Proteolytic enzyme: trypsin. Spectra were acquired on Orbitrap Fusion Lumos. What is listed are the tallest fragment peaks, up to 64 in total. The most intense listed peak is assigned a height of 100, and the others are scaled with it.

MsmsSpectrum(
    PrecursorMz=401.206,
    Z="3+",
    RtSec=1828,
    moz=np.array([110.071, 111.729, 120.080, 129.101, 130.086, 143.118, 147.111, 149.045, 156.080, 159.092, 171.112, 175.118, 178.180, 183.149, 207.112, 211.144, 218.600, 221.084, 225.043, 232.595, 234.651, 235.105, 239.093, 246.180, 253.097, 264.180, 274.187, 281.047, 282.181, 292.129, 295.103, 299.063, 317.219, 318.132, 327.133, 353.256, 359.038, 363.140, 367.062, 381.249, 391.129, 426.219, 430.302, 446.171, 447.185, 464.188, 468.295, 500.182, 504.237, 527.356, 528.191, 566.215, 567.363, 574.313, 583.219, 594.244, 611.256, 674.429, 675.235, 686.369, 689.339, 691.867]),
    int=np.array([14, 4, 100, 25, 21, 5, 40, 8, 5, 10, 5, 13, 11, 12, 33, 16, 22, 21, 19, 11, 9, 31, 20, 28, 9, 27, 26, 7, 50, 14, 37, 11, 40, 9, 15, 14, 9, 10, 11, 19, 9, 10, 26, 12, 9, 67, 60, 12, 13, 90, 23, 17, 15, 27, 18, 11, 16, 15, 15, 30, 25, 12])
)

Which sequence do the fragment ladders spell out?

Taking the precursor at m/z 401.206 with its charge of 3+, we get a neutral mass of 1200.596 Da.

y ladder as read from the C-terminus, with water plus a proton (19.018) as the base:
y1 147.111: +128.093 = K
y2 246.180: +99.069 = V
y3 317.219: +71.039 = A
y4 430.302: +113.083 = L/I
y5 527.356: +97.054 = P
y6 674.429: +147.073 = F
MH+ minus the last y ion: 527.17 = a gap of unknown composition

With a proton (1.007) as the starting point, the b ladder from the N-terminus reads:
b? 391.129: +390.122 = a gap of unknown composition
b? 528.191: +137.062 = H

So far the sequence reads <gap 390.122>HFPLAVK, with masses in place of the unread parts. L stands for leucine or isoleucine, which have the same mass.

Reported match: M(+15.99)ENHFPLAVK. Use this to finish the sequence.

- M(+15.99)EN: calculated 390.121, observed 390.122
The whole peptide comes to 1200.596 Da, against 1200.596 measured.

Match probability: 0.99
Labelled peaks:
mz,ion
120.080,F immonium
527.356,y5
464.188,b4-64
282.181,internal-PLA
317.219,y3
147.111,y1
246.180,y2
264.180,y5^2
430.302,y4
129.101,y1-18
528.191,b4
130.086,y1-17
381.249,internal-PLAV
611.256,b5-64
674.429,y6
110.071,H immonium
363.140,a3
391.129,b3